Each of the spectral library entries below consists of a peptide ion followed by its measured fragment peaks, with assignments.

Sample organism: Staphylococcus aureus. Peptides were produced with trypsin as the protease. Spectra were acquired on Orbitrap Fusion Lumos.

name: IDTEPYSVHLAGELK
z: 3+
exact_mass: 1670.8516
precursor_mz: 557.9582
m/z,I(rel),label
110.0711,2,H immonium
129.1020,4,y1-H2O
130.0861,3,y1-NH3
136.0755,2,Y immonium
147.1126,7,y1
159.0763,3,
183.1127,5,
187.0712,2,
189.0871,2,
199.0713,6,
201.1233,11,a2
203.1026,8,
217.0819,3,
229.1184,14,b2
231.0974,5,
233.1286,10,
260.1971,9,y2
261.1236,4,
300.1195,3,
312.1561,3,b3-H2O
328.1147,4,
330.1637,2,b3
348.1564,4,
384.7280,2,
403.2451,2,
446.2618,3,y4
509.2619,2,
517.2995,8,y5
559.8099,5,
573.3821,3,
584.2858,3,
586.2885,2,
607.3331,2,y11^2+
607.8368,11,
622.3405,2,
630.3839,4,y6
631.3872,9,
686.4639,2,
695.3494,3,
697.3599,2,
698.3691,3,
767.4445,6,y7
768.4425,18,
771.4330,2,
859.4266,4,
867.5150,4,
868.5183,8,
931.5383,4,
953.5455,4,y9
954.5369,17,
956.5306,12,
957.4965,7,
1068.5388,3,
1069.5562,7,
1083.0227,2,
1117.6089,4,
1118.6136,15,
1197.6492,7,
1214.6638,9,
1215.6672,100,
1326.6987,10,
1542.7755,3,
1543.7786,3,
1561.7904,5,
Confidence in the match: secure

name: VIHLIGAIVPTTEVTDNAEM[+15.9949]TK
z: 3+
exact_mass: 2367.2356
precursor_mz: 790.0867
m/z,I(rel),label
120.0802,7,
171.1120,7,int(IG)
174.3796,9,
182.0809,14,
199.1082,11,int(PT)
236.9392,8,
238.1202,9,
242.1500,14,int(IGA)
269.1131,21,
282.1457,14,
325.1865,31,
350.2177,18,b3
395.1978,15,y3
401.1772,13,
429.1935,17,
463.3018,29,b4
488.1123,11,
492.2430,14,
524.2454,12,y4
576.3839,20,b5
605.3727,12,
704.4440,100,b7
709.3161,22,y6
817.5300,97,b8
838.3500,15,
855.3856,14,
861.3892,28,y8-CH4SO
916.6035,72,b9
925.3960,78,y8
1024.4604,19,y9
1254.5898,17,
1388.6660,28,
Confidence in the match: probable
Could also be: VIHLIGAIVPTTEVTDNSEMTK | outside chance